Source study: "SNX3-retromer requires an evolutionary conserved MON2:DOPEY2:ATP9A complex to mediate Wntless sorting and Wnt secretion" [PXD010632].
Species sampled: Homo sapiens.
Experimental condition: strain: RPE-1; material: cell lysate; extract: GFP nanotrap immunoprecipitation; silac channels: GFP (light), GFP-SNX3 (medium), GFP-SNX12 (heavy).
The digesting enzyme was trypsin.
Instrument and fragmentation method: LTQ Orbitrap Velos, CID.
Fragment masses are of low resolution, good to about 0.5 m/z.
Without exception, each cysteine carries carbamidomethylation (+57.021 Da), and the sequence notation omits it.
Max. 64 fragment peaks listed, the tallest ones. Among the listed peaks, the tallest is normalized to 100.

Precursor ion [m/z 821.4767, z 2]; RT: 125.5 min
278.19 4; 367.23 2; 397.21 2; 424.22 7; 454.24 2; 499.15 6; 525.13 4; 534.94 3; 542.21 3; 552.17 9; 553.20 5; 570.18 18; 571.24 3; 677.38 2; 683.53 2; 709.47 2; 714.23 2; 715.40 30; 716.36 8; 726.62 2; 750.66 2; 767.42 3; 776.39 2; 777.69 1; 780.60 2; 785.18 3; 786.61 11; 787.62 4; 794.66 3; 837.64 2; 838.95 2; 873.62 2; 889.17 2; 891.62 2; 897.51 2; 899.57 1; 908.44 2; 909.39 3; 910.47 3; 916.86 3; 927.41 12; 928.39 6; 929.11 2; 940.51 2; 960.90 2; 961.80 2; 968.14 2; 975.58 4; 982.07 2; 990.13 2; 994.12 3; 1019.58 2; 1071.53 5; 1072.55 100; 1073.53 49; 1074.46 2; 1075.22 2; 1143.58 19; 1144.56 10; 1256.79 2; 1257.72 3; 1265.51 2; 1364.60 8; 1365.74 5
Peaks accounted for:
- y(2) +PR[Label:13C(6)], 278.19
- y(6), 715.40
- y(8) +FL, 975.58
- y(9) +P, 1072.55
- y(10) +A, 1143.58
- y(11) +L, 1256.79
- b(5), 499.15
- b(6) +A, 570.18
- b(9) +PFL, 927.41
- b(12) +PQL, 1265.51
- b(13) +V, 1364.60
- b(6)-H2O, 552.17
- b(9)-H2O, 909.39
- a(6), 542.21
- b(6) M+1, 571.24
- y(6) M+1, 716.36
- b(9) M+1, 928.39
- y(9) M+1, 1073.53
- y(10) M+1, 1144.56
- b(13) M+1, 1365.74
Match: AGEQLAPFLPQLVPR[Label:13C(6)] - 99%
Calculated monoisotopic mass: 1640.9346 Da; Mass error: +2.6 ppm; Intensity explained: 73%; Bonds covered: 7 of 14; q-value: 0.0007; Protein match: Proteasome adapter and scaffold protein ECM29 (ECPAS, Q5VYK3); Residues: 1112-1126; Species: Homo sapiens; Observed mass: 1640.939 Da; Order not fixed by the main ion series: A1-Q4, F8-L9, P10-L12, P14-R15